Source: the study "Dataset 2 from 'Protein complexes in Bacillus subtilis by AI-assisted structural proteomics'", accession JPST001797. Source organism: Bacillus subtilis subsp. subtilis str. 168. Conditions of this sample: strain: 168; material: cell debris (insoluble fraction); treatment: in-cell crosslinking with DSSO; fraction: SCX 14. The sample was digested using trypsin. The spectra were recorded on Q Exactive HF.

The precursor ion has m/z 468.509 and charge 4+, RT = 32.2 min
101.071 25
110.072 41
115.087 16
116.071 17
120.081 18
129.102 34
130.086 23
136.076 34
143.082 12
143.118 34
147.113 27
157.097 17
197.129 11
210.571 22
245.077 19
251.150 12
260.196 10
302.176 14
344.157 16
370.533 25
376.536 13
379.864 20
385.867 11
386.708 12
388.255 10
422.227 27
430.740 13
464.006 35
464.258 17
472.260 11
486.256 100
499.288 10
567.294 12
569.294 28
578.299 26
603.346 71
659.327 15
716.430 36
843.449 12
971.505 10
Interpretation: AAEHLHIAQPSLSQQIK, 0.99
Formula: C82H135N25O25
Share of listed intensity explained: 71%
Cleavages seen: 10 of 16
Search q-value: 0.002
Observed mass: 1870.007 Da
Explained peaks: b(9)^2 (486.256), y(5) (603.346), H immonium (110.072), y(6) (716.430), precursor-H2O^4 (464.006), y(1)-H2O (129.102), b(11)-H2O^2 (569.294), y(1) (147.113), b(8)^2 (422.227), b(11)^2 (578.299), Q immonium (101.071), y(1)-NH3 (130.086), precursor-H2O^4 isotope (464.258), int. SQQ (344.157), a(2) (115.087), b(6) (659.327), y(5)^2 (302.176), b(2) (143.082), b(8) (843.449), int. HL (251.150), b(7)^2 (386.708), b(11)^3 (385.867), y(2) (260.196), y(3) (388.255), b(9) (971.505), y(4)-NH3 (499.288)